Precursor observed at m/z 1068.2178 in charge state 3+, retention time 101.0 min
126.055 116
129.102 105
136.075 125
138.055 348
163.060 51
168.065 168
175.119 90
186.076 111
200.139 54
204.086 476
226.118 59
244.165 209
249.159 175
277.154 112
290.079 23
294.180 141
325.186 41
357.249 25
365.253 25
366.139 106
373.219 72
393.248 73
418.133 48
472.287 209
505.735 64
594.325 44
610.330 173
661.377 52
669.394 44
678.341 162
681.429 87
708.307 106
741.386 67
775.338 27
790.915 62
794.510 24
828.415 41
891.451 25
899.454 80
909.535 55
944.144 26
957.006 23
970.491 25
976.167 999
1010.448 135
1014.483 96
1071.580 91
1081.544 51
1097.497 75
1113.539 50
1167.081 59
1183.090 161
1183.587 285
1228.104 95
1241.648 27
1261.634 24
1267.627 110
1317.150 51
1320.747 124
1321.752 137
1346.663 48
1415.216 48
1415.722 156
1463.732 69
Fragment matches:
y1 +R: 175.12
y3 +PT: 373.22
y4 +V: 472.29
y7 +GPD: 741.39
y8 +S: 828.42
y9 +A: 899.45
y10 +D: 1014.48
y11 +V: 1113.54
y12 +K: 1241.65
y15++ +PEL: 790.92
y22++: 1167.08
y25++ +GGS: 1267.63
y26++ +V: 1317.15
y28++ +PV: 1415.22
y29++ +P: 1463.73
y29+++: 976.17
b2 +YL: 277.15
b6: 669.39
b28++: 1415.72
a2: 249.16
int. PPV: 294.18
int. PPVV: 393.25
imm(Y): 136.08
First choice: YLPPVVGGSPAEQVNNPELKVDASGPDVPTR [99%]
Chemical formula: C141H224N38O47 | Precursor error: +0.3 ppm | Explained intensity: 42% | Bond coverage: 15 of 30 | From protein: Glypican-2 (GPC2, Q8N158) | Protein's organism: Homo sapiens

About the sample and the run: The sample was prepared from Homo sapiens. Conditions of this sample: method: strong cation exchange fractionation; extract: strong cation exchange peptide fraction; fraction: SCX fraction 4. Cleaved with trypsin. Fragmentation mode: HCD.